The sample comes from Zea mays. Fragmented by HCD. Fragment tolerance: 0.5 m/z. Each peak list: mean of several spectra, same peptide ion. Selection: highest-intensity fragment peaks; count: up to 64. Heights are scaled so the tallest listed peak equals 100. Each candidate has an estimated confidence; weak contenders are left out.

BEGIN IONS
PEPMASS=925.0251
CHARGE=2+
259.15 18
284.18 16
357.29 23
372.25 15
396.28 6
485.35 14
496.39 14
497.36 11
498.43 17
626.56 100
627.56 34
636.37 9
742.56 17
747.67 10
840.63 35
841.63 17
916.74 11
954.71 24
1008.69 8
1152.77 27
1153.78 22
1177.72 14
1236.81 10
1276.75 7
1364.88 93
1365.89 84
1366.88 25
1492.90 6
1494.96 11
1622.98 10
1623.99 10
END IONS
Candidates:
* LLEEPDAQLVDIRPLK (90%)
Calculated mass: 1848.0357 Da | Intensity explained: 69% | Bonds covered: 7 of 15 | Residues whose order the peaks leave open: P5-D6, A7-L9, V10-D11, I12-R13, P14-K16
Interpreted peaks: 357.29 -> y3 | 485.35 -> b4 | 496.39 -> y4-17 | 626.56 -> y5 | 627.56 -> y5 iso1 | 747.67 -> y13^2+ | 840.63 -> y7 | 841.63 -> y7 iso1 | 1152.77 -> y10 | 1153.78 -> y10 iso1 | 1364.88 -> y12 | 1365.89 -> y12 iso1 | 1492.90 -> b13 | 1622.98 -> y14 | 1623.99 -> y14 iso1